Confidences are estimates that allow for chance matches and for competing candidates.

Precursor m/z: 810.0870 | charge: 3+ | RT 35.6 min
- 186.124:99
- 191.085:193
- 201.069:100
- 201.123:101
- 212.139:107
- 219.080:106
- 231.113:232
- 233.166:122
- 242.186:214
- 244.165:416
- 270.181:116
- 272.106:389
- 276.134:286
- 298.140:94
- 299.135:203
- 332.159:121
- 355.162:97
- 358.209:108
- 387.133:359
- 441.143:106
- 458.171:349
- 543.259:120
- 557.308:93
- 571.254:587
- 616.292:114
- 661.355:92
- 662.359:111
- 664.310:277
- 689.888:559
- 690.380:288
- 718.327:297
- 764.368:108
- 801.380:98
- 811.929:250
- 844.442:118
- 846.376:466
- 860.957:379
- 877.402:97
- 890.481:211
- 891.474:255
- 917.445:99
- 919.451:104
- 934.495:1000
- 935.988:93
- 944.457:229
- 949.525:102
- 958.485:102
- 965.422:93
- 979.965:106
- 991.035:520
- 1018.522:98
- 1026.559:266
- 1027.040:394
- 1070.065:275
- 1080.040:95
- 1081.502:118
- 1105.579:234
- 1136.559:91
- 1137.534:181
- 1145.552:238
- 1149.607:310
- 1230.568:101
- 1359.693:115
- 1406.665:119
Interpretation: MSASALFVQDHRPQFLIENPK
Estimated confidence: high
Runners-up: none in contention
Molecular formula: C109H170N30O31S
Precursor error: +0.9 ppm
Backbone bonds with an ion: 9 of 20
Precursor neutral mass: 2427.239 Da
Order taken from the database: M1-S2, V8-D10, H11-E18, P20-K21
Annotated peaks:
y15^2	934.495
y11^2	689.888
y16^2	991.035
y2	244.165
b3-18	272.106
y14^2	860.957
y18^2	1070.065
y17^2	1026.559
y19^2	1105.579
a2	191.085
b6-18	543.259
y3	358.209
b2	219.080
b2-18	201.069
b9-18	917.445

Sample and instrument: The biological material was derived from Homo sapiens. Sample conditions: run type: fraction series; strain: Hep3B; material: cells; health: hepatocellular carcinoma; method: Q Exactive, data-dependent LC-MS/MS; fraction: fraction 15. Precursors were fragmented using HCD.